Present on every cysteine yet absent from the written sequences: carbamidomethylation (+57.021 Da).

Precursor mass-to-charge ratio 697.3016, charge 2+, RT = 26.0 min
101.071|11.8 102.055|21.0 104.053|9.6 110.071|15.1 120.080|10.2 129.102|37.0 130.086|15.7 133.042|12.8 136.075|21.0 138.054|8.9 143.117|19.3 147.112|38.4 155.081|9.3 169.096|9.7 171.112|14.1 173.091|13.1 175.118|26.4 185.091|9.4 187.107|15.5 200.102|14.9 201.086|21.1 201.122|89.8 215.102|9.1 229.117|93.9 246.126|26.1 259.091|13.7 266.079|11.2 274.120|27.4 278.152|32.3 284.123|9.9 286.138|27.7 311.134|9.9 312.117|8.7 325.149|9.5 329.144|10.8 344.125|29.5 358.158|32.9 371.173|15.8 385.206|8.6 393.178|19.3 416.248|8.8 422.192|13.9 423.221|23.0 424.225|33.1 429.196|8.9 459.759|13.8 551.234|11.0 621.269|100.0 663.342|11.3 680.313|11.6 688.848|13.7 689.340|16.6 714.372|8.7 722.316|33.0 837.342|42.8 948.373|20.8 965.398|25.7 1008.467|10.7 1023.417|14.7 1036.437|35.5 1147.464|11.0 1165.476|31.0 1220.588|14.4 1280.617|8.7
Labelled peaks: y_5 = 621.269, b_2 = 229.117, a_2 = 201.122, y_7 = 837.342, y_1 = 147.112, y_1-H2O = 129.102, y_9 = 1036.437, y_6 = 722.316, b_3 = 358.158, y_2 = 278.152, y_10 = 1165.476, int. PMD = 344.125, y_8 = 965.398, int. EA = 201.086, imm. E = 102.055, y_8-NH3 = 948.373, y_3 = 393.178, y_1-NH3 = 130.086, int. AQ = 200.102, int. EE = 259.091, int. EA-CO = 173.091, imm. Q = 101.071, y_10-H2O = 1147.464, int. EAQ = 329.144, int. EAQ-H2O = 311.134, imm. M = 104.053, b_4 = 429.196
Top hit: VEEAQDTPMDMK
Est. probability: 0.99
Chemical formula: C56H92N14O23S2
Calculated mass: 1392.5901 Da
Precursor error: -1.1 ppm
Matched intensity: 60%
Precursor neutral mass: 1392.589 Da
Termini: one end was not made by the enzyme

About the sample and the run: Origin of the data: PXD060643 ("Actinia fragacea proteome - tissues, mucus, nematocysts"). Organism of origin: Actinia fragacea. The sample: extract: SDT buffer protein extract, trypsin digest. Proteins were digested with trypsin. Data were collected on Q Exactive HF.